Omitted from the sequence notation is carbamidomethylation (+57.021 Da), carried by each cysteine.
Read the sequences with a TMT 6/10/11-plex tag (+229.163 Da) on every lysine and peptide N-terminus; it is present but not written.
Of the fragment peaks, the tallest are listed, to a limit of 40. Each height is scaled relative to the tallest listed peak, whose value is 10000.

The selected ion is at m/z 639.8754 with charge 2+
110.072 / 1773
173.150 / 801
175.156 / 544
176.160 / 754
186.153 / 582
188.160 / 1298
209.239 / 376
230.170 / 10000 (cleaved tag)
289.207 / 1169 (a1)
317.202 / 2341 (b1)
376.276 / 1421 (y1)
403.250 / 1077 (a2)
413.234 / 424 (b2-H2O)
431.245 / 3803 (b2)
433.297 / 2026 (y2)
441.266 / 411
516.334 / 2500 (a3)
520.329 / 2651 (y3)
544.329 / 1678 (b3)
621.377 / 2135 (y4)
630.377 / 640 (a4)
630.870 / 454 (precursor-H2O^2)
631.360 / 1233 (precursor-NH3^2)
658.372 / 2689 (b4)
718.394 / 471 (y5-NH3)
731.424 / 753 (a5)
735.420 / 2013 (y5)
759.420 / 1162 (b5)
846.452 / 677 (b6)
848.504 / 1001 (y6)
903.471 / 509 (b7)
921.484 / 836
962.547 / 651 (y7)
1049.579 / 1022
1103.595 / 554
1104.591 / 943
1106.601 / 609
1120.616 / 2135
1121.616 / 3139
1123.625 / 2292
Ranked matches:
* SNLNTSGK (confident, 99%)
Modified residues: only the fixed ones; Molecular formula: C48[13C]8H97N13[15N]2O18; Precursor error: +1.4 ppm; Explained intensity: 71%; Backbone bonds with an ion: 7 of 7; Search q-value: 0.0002; Source protein: CCR4-NOT transcription complex subunit 2 (CNOT2, Q9NZN8); Observed mass: 1277.736 Da

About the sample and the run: The sample analysed here came from Homo sapiens. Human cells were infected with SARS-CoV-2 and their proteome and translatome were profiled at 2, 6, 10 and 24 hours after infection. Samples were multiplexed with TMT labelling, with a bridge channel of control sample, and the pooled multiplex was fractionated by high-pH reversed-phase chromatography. Sample details: run type: fraction series; material: cells; fraction: 5. Proteolytic enzyme: trypsin. The mass spectrometer used was Q Exactive HF, with HCD as the fragmentation method.